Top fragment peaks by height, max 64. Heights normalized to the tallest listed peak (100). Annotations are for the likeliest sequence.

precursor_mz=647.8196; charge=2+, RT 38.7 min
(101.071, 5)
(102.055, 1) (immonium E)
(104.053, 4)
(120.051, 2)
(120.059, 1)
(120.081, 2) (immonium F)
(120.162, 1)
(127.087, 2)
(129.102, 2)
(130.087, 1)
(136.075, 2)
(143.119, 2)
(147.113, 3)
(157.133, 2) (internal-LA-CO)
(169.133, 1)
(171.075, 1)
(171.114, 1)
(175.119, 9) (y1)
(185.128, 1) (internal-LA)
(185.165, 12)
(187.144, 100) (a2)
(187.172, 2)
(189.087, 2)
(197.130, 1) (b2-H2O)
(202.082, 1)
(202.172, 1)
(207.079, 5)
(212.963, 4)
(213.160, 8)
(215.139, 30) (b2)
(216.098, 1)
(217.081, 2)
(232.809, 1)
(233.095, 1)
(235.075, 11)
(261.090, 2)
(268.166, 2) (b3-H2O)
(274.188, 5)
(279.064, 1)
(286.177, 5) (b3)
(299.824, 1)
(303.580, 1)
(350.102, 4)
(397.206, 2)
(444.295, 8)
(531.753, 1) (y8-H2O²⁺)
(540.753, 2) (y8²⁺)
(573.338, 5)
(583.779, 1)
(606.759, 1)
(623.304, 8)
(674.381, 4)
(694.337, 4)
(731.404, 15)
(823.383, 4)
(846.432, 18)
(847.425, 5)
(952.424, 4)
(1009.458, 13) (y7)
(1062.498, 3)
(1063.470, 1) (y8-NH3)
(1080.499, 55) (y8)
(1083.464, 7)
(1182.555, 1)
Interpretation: TLALEC[Propionamide]PFC[Propionamide]R - leaning

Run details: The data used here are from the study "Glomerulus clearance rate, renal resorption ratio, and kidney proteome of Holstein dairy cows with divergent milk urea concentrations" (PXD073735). Species of origin: Bos taurus. Sample details: strain: German Holstein; material: kidney cortex and medulla; medium: total mixed ration, 15% crude protein. Digestion enzyme: trypsin. Mass spectrometer used: Q Exactive HF.